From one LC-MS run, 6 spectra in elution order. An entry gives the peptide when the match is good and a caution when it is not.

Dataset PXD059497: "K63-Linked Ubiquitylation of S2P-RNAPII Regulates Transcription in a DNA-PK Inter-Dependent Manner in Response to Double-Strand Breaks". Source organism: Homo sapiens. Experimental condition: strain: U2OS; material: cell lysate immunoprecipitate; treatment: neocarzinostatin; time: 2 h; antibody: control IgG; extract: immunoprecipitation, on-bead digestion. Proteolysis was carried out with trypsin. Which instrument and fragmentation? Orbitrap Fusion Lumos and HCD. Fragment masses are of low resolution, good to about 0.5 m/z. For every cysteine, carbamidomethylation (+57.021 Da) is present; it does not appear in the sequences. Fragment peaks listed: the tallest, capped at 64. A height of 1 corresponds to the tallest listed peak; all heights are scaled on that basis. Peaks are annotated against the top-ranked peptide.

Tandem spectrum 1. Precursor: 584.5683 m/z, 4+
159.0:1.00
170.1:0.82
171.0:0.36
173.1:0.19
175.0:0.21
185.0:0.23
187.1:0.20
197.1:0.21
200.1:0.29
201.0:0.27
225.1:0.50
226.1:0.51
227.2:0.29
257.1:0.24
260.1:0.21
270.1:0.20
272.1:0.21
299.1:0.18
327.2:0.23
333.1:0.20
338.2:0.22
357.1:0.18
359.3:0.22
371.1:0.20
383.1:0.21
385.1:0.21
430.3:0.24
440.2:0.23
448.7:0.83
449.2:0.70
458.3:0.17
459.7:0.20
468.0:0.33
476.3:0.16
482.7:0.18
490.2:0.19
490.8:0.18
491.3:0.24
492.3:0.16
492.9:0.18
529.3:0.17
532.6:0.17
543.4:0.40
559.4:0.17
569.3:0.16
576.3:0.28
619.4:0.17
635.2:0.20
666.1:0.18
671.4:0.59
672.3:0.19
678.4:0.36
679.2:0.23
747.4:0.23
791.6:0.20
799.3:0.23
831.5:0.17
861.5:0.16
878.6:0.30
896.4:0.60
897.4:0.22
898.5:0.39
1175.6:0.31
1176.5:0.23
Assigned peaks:
| m/z | ion |
|---|---|
| 159.0 | Imm-W |
| 449.2 | b13^3+ |
| 226.1 | b2-18 |
| 678.4 | y6 |
| 1175.6 | y11 |
| 878.6 | y8 |
| 1176.5 | y11 13C |
| 260.1 | y2 |
| 791.6 | y7 |
| 831.5 | y15^2+ |
| 458.3 | y4-18 |
| 861.5 | y8-17 |
| 476.3 | y4 |
Rank 1: WGASTATTQKKPSISITTESLK, 0.90
Mass error: +0.4 ppm

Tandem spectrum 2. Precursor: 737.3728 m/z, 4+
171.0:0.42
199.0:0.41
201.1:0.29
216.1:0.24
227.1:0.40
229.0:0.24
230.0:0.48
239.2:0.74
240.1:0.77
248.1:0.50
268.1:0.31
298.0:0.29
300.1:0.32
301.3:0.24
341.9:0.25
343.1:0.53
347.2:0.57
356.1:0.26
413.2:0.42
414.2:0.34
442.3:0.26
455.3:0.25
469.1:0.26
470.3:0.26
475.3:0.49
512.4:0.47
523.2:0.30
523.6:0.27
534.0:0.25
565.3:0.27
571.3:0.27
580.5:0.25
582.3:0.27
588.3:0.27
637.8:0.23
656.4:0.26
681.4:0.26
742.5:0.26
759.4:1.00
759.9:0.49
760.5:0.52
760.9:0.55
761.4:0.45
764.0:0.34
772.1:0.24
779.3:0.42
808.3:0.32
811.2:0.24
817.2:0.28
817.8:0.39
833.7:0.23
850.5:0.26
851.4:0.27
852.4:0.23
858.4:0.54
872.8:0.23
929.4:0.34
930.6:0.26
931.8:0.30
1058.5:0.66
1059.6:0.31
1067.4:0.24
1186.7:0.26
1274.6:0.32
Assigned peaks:
| m/z | ion |
|---|---|
| 759.4 | y7 |
| 240.1 | b2-17 |
| 1058.5 | y10 |
| 347.2 | y3 |
| 858.4 | y8 |
| 248.1 | y2 |
| 475.3 | y4 |
| 759.9 | y15^2+ |
| 817.8 | y16^2+ |
| 929.4 | y9 |
| 300.1 | b5^2+ |
| 1059.6 | y10 13C |
| 931.8 | y18^2+ |
| 588.3 | y5 |
| 571.3 | y5-17 or a5 |
| 851.4 | b8-17 |
| 1186.7 | y11 |
| 681.4 | b6-17 |
| 850.5 | b8-18 |
| 742.5 | y7-17 |
| 229.0 | a2 |
| 772.1 | b15^2+ |
| 1067.4 | b10-17 |
Rank 1: QKPMNVGLSETQN(deam)GGMSQEAVGNIKVTK, 0.85
Mass error: +1.2 ppm

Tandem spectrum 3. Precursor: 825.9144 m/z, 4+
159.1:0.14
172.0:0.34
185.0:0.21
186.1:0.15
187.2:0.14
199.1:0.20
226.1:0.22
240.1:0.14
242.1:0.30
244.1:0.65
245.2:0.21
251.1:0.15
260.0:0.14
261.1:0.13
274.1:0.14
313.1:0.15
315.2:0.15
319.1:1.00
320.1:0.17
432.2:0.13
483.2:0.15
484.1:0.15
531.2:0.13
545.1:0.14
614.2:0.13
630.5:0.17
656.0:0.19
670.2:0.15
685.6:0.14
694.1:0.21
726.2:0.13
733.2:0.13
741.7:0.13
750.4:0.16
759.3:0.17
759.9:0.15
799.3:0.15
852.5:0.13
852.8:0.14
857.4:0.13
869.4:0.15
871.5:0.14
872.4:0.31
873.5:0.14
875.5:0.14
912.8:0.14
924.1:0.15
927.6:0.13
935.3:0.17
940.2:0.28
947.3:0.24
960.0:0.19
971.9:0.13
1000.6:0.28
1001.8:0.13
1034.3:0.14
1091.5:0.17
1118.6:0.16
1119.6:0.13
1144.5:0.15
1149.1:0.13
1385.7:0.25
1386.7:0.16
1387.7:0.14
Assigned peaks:
| m/z | ion |
|---|---|
| 319.1 | b3 |
| 244.1 | y2 |
| 172.0 | b2 |
| 872.4 | y8 |
| 1000.6 | y9 |
| 1385.7 | y13 |
| 226.1 | y2-18 |
| 1091.5 | y21^2+ or a10 |
| 759.3 | y7 |
| 935.3 | y18^2+ |
| 1386.7 | y13 13C |
| 315.2 | y3 |
| 759.9 | b14^2+ |
| 873.5 | y8 13C |
| 871.5 | b8-18 |
| 852.8 | b16^2+ |
| 432.2 | b4 |
| 1149.1 | y22^2+ |
| 1001.8 | y9 13C |
Rank 1: NGFIQ(deam)SLKDDPSQSANVLGEAQKLNDSQAPK, 0.50 or NGFIQSLKDDPSQSANVLGEAQKLNDSQ(deam)APK, 0.15 or NGFIQSLKDDPSQSANVLGEAQ(deam)KLNDSQAPK, 0.05 or NGFIQSLKDDPSQSAN(deam)VLGEAQKLNDSQAPK, 0.05
Localization is not certain.

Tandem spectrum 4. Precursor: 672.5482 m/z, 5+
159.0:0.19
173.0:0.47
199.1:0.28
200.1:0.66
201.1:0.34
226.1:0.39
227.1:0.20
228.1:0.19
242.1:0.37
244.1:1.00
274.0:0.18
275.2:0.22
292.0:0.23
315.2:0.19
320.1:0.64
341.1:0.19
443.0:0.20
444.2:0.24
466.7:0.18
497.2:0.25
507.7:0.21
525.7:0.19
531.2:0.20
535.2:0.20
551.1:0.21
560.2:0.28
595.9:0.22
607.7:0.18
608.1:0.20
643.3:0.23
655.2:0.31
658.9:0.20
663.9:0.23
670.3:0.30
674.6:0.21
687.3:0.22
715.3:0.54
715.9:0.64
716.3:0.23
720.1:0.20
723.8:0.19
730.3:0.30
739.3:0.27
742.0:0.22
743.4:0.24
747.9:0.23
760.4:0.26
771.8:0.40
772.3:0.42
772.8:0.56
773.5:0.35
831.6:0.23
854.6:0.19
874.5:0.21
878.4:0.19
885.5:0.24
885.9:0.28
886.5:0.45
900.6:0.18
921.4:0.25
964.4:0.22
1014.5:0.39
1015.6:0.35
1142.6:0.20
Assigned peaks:
| m/z | ion |
|---|---|
| 715.3 | y5 |
| 771.8 | y12^2+ |
| 242.1 | b2 |
| 885.9 | y14^2+ |
| 743.4 | b6 |
| 444.2 | y7^2+ |
| 159.0 | Imm-W |
Rank 1: IQQIEMSTSFKM(ox)FLDNWNIQTALWLKR selected as M+1, 0.30 or IQQIEM(ox)STSFKMFLDNWNIQTALWLKR selected as M+1, 0.20
Localization is not certain.

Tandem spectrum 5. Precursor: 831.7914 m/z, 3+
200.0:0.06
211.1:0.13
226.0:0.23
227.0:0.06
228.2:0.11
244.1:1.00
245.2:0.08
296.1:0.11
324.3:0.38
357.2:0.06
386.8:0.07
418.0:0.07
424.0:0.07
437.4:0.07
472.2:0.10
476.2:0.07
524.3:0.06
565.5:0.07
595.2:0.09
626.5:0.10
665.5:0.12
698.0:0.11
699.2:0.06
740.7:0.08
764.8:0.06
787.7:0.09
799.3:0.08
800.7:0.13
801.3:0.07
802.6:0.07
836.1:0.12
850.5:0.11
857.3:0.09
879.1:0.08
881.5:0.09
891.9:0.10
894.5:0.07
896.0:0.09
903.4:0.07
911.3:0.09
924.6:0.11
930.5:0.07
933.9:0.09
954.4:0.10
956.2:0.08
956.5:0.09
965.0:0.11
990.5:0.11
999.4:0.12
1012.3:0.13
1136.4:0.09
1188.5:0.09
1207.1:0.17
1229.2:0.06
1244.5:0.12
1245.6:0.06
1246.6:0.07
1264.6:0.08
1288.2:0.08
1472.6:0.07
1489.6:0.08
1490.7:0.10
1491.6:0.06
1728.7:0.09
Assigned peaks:
| m/z | ion |
|---|---|
| 244.1 | y2 |
| 226.0 | y2-18 |
| 800.7 | b16^2+ |
| 1012.3 | b20^2+ |
| 999.4 | b10-18 |
| 1244.5 | b13 |
| 850.5 | b17^2+ |
| 472.2 | b5 |
| 911.3 | y17^2+ |
| 930.5 | b9 |
| 565.5 | y5-18 |
| 801.3 | b8 |
| 1472.6 | b15 |
| 357.2 | y3 |
| 1245.6 | b13 13C |
Rank 1: GGYHGSLEESLGGPMKVPILIIPK selected as M+1, 0.99
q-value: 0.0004

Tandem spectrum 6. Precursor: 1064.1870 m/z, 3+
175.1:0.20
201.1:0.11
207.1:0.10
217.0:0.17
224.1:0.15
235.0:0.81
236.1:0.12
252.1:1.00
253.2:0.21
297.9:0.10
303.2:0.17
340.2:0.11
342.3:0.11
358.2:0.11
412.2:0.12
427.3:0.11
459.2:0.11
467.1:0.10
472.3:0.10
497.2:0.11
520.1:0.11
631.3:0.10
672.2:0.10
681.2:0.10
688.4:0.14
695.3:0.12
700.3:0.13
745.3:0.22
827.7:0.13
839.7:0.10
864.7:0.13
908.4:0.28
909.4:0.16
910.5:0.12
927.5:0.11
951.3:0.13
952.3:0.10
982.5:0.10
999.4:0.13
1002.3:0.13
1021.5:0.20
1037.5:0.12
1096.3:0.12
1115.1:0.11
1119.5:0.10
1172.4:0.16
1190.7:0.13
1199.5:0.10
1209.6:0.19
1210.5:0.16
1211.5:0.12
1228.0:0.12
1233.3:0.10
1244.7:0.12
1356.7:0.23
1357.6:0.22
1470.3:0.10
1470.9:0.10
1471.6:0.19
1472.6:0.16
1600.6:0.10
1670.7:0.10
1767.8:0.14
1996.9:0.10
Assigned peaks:
| m/z | ion |
|---|---|
| 252.1 | b2 |
| 235.0 | b2-17 |
| 908.4 | y8 |
| 1356.7 | y12 |
| 1357.6 | y12 13C |
| 745.3 | y7 |
| 175.1 | y1 |
| 1021.5 | y9 |
| 1471.6 | y13 |
| 1209.6 | y11 |
| 909.4 | y8 13C |
| 1210.5 | y11 13C |
| 1472.6 | y13 13C |
| 224.1 | a2 |
| 1767.8 | y16 |
| 688.4 | y6 |
| 999.4 | y18^2+ |
| 951.3 | b8 |
| 497.2 | y4-17 |
| 1119.5 | y20^2+ |
| 1996.9 | y18 |
| 1670.7 | y15 |
| 952.3 | b8 13C |
| 1233.3 | y22^2+ |
Rank 1: NHPMLMNLLKDNPAQDFSTLYGSSPLER selected as M+2, 0.40 or N(deam)HPMLMNLLKDNPAQDFSTLYGSSPLER selected as M+1, 0.30 or NHPMLMN(deam)LLKDNPAQDFSTLYGSSPLER selected as M+1, 0.25
Either deamidation, or the instrument picked a heavier isotope.